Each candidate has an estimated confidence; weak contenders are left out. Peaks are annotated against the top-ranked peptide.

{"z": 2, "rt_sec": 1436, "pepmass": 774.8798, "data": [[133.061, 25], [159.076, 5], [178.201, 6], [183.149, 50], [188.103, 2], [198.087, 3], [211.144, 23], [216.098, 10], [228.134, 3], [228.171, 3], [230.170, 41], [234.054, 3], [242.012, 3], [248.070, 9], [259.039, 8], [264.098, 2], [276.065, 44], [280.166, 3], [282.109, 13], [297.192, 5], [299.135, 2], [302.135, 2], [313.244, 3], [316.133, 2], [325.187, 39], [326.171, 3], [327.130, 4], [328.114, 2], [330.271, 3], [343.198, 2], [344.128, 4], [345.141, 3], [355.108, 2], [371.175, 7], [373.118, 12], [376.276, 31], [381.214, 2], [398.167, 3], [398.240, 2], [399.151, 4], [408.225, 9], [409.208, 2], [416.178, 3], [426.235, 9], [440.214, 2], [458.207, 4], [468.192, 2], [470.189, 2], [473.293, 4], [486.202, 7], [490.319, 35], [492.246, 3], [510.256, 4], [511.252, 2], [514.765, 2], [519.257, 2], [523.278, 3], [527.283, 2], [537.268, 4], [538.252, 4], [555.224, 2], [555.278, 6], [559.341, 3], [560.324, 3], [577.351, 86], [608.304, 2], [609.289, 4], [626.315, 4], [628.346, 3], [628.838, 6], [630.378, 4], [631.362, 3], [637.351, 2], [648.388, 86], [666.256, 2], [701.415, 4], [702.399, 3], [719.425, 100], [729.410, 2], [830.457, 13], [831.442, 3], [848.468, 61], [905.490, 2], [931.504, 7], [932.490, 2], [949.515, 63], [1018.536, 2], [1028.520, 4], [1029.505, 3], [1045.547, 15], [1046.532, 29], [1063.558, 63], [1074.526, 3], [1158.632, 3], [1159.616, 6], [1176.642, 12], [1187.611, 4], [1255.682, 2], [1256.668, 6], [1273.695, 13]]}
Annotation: y_1+ = 376.276, y_2+ = 490.319, y_3+ = 577.351, y_4+ = 648.388, y_5+ = 719.425, y_6+ = 848.468, y_7+ = 949.515, y_8+ = 1063.558, y_9+ = 1176.642, y_10+ = 1273.695, y_10++ = 637.351, b_2+ = 276.065, b_3+ = 373.118, b_4+ = 486.202, y_2-NH3+ = 473.293, y_3-H2O+ = 559.341, y_3-NH3+ = 560.324, y_4-H2O+ = 630.378, y_4-NH3+ = 631.362, y_5-H2O+ = 701.415, y_5-NH3+ = 702.399, y_6-H2O+ = 830.457, y_6-NH3+ = 831.442, y_7-H2O+ = 931.504, y_7-NH3+ = 932.490, y_8-H2O+ = 1045.547, y_8-NH3+ = 1046.532, y_8-H2O++ = 523.278, y_9-H2O+ = 1158.632, y_9-NH3+ = 1159.616, y_10-H2O+ = 1255.682, y_10-NH3+ = 1256.668, y_10-H2O++ = 628.346, y_10-NH3++ = 628.838, b_3-H2O+ = 355.108, b_4-H2O+ = 468.192, a_2+ = 248.070, a_4+ = 458.207, int(AS) = 159.076, int(PL-CO) = 183.149, int(NT-CO) = 188.103, int(NT-H2O) = 198.087, int(PL) = 211.144, int(NT) = 216.098, int(LN) = 228.134, int(TEA) = 302.135, int(PLN) = 325.187, int(NTE-H2O) = 327.130, int(NTE) = 345.141, int(C[+57.0215]PL) = 371.175, int(NTEA) = 416.178, int(PLNT) = 426.235, int(PLNTE) = 555.278, int(PLNTEA) = 626.315, cleaved tag = 230.170
Best candidate: DC[+57.0215]PLNTEAASNK[+229.1629] (99%)
Modifications: carbamidomethylation on C2 and a TMT 6/10/11-plex tag on K12 | Molecular formula: C60[13C]4H106N17[15N]O24S | Precursor error: -0.1 ppm | Matched intensity: 85% | Species: Mus musculus | Observed mass: 1547.745 Da

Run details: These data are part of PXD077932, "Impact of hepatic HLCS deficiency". Biological source: Mus musculus. Digestion: trypsin. For these measurements the instrument was Orbitrap Fusion Lumos and fragmentation was done by HCD.